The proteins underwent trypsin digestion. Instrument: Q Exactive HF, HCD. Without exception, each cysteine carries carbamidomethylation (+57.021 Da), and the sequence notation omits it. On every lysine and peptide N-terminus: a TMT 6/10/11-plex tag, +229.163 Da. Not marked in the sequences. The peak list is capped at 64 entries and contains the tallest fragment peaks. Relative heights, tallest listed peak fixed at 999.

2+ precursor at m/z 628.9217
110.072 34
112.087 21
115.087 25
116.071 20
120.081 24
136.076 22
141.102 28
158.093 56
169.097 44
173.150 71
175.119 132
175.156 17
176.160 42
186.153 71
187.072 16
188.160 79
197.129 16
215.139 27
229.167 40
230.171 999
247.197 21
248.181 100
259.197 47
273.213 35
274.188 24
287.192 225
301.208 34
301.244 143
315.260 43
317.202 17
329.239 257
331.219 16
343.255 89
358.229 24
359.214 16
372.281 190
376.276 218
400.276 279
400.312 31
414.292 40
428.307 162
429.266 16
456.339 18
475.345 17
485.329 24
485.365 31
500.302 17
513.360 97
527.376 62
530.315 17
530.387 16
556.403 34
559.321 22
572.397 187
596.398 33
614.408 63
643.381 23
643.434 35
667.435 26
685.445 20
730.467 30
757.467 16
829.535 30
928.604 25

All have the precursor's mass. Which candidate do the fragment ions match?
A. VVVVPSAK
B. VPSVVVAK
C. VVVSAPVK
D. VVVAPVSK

Which one? C, VVVSAPVK.

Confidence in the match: confident, 99%
Fragment matches: {"tag ion": 230.171, "a1": 301.244, "b1": 329.239, "y1": 376.276, "a2": 400.312, "b2": 428.307, "y2": 475.345, "b3": 527.376, "y3": 572.397, "b4-H2O": 596.398, "b4": 614.408, "y4": 643.434, "b5-H2O": 667.435, "b5": 685.445, "y5": 730.467, "y6": 829.535, "y7": 928.604}